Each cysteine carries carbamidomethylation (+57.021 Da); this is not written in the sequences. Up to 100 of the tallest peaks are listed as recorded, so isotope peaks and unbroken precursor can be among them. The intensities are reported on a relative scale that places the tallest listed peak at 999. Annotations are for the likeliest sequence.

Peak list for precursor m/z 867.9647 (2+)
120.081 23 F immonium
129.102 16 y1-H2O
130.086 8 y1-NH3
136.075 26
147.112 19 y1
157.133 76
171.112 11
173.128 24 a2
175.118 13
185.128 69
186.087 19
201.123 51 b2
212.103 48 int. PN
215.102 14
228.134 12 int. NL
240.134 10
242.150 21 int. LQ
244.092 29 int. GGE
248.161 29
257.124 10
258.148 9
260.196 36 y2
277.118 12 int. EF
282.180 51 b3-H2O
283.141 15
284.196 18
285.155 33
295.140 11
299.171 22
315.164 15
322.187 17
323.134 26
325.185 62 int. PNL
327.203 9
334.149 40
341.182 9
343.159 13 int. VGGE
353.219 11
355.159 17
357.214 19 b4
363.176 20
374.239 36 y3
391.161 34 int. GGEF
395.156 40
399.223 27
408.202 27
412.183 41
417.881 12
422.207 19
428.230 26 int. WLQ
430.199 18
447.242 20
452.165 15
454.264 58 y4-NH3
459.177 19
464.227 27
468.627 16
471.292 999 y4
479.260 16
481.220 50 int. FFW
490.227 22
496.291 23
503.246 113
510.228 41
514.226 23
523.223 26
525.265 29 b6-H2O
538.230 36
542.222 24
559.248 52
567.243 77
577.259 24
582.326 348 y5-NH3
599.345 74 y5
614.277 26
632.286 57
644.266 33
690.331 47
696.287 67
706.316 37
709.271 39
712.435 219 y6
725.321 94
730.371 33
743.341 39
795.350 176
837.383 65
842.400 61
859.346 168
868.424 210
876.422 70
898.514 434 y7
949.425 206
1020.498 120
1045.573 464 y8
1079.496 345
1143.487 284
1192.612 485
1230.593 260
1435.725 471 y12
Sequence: LSVGGEFFWLQPNLK - 99%
Modified residues: none | Calculated mass: 1733.9141 Da | Error: +0.4 ppm | Share of listed intensity explained: 47% | Backbone bonds with an ion: 11 of 14 | From protein: Mitochondrial import receptor subunit TOM40 (PPAR00522_LOCUS12529, A0A7S0V429) | Residues: 190-204 | Neutral mass: 1733.915 Da | Stretches of unproven order: L1-S2, G5-F7

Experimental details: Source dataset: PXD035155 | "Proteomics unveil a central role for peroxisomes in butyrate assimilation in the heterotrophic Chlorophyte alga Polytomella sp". The sample under study is from Polytomella sp. SAG 198.80. Protease used: trypsin. Data acquired on Q Exactive HF.